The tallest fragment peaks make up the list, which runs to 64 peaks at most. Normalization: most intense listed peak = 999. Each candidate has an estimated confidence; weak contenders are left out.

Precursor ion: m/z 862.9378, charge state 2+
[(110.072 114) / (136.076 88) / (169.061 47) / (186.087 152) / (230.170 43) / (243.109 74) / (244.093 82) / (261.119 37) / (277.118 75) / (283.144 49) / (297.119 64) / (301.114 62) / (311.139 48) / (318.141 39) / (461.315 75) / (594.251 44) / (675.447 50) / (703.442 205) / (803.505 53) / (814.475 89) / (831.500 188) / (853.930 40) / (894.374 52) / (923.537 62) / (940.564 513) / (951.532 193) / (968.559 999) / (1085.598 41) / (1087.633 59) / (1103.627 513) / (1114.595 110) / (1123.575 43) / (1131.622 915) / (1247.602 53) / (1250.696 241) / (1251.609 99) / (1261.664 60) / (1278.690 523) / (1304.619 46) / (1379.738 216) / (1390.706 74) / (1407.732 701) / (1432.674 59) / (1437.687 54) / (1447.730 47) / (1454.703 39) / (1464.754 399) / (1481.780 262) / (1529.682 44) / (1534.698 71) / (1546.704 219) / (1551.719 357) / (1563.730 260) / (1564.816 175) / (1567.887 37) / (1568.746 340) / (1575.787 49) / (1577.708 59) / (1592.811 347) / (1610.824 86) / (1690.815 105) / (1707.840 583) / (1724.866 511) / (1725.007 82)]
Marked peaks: y2 (261.119) | y3 (318.141) | y5 (594.251) | y7 (894.374) | b1 (461.315) | b3 (703.442) | b4 (831.500) | b5 (968.559) | b6 (1131.622) | b7 (1278.690) | b8 (1407.732) | b9 (1464.754) | b10 (1592.811) | y2-H2O (243.109) | y2-NH3 (244.093) | y3-NH3 (301.114) | b4-NH3 (814.475) | b5-NH3 (951.532) | b6-NH3 (1114.595) | b7-NH3 (1261.664) | b8-NH3 (1390.706) | b9-NH3 (1447.730) | b10-NH3 (1575.787) | a3 (675.447) | a4 (803.505) | a5 (940.564) | a6 (1103.627) | a7 (1250.696) | a8 (1379.738) | a10 (1564.816) | precursor-H2O++ (853.930) | precursor (1724.866) | int(GQ) (186.087) | int(FE) (277.118) | int(YF-CO) (283.144) | int(YF) (311.139) | imm(H) (110.072) | imm(Y) (136.076)
Assignment: (tmtpro)-RIEQHYFEGQN
Estimated confidence: 99%
Runners-up: none
Calculated mass: 1723.8603 Da
Intensity explained: 72%
Cleavages seen: 9 of 10
Order not shown by the fragments: I2-E3

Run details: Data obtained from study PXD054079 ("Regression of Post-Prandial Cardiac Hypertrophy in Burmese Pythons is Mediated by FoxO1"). Derived from Python bivittatus. Proteolysis: trypsin. These spectra were measured on Q Exactive HF-X. Charge deconvolution was applied to those fragments whose charge was readable.